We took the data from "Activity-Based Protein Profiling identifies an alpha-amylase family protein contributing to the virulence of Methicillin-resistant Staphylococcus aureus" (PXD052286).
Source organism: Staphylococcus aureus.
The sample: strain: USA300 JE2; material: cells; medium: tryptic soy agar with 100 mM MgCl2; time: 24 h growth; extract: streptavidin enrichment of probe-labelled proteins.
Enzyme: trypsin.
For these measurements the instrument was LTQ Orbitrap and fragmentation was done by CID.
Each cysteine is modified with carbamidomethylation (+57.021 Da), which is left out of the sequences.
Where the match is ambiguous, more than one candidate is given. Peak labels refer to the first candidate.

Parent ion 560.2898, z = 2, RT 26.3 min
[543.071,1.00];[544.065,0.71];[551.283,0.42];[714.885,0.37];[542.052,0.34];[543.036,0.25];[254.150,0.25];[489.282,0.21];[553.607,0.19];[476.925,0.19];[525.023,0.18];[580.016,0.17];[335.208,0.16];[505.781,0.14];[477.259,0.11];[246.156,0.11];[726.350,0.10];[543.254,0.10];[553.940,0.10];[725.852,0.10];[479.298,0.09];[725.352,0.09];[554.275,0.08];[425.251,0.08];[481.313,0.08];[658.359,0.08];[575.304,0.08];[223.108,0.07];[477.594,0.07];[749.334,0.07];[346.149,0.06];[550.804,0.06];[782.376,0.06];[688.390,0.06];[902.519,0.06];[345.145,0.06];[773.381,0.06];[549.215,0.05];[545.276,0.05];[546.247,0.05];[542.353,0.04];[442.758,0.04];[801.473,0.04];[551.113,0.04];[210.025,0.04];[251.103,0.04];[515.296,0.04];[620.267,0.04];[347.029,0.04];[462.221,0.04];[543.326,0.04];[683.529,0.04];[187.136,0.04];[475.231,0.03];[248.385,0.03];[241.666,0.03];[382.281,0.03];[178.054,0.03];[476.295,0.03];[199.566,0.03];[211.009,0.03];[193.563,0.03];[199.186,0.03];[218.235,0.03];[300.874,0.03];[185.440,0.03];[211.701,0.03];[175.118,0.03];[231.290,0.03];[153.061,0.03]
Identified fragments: y4 462.221, y5 +L 575.304, y6 +I 688.390, y7 +L 801.473, y8 +T 902.519, b5 545.276, b6 +L 658.359, b7 +D 773.381, y8-H2O++ 442.758, prec-H2O++ 551.283
Match: GCTLILDEAK
Confidence in the match: 90%
Chemical formula: C47H82N12O17S | Mass error: +0.8 ppm | Explained intensity: 12% | Backbone bonds with an ion: 6 of 9 | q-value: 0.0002 | Measured neutral mass: 1118.565 Da